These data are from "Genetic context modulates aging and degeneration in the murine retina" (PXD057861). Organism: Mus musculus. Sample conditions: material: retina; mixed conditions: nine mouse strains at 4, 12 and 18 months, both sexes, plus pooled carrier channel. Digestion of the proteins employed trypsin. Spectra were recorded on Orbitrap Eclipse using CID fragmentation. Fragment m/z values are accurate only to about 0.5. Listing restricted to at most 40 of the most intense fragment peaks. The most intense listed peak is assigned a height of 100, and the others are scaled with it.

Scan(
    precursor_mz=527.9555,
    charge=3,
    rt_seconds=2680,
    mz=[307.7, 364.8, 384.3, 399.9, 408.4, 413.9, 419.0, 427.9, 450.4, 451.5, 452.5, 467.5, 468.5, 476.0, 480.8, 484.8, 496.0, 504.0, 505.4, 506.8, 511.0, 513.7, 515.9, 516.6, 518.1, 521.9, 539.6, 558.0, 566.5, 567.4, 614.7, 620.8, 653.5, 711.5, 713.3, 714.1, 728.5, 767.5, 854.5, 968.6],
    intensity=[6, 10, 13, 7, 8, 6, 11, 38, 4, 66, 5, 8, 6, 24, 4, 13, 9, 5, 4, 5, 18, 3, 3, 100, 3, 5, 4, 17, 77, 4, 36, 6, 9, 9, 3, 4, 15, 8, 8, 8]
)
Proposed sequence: (tmtpro)-YANNSNYK(tmtpro) (confidence 0.99)
Mods: a TMTpro tag on the N-terminus and a TMTpro tag on K8; Elemental formula: C58[13C]14H110N14[15N]4O21; Monoisotopic mass: 1580.8444 Da; Error: +0.2 ppm; Matched intensity: 64%; Cleavages seen: 7 of 7; Measured neutral mass: 1580.845 Da; Order not fixed by the main ion series: none
Assignments: 364.8 -> y3^2, 384.3 -> b4^2, 408.4 -> y4^2, 419.0 -> b5-18^2, 427.9 -> b5^2, 451.5 -> y1, 452.5 -> y1+i, 476.0 -> b6-18^2, 484.8 -> b6^2, 539.6 -> b2, 558.0 -> y7^2, 566.5 -> b7^2, 614.7 -> y2, 653.5 -> b3, 711.5 -> y3-17, 728.5 -> y3, 767.5 -> b4, 854.5 -> b5, 968.6 -> b6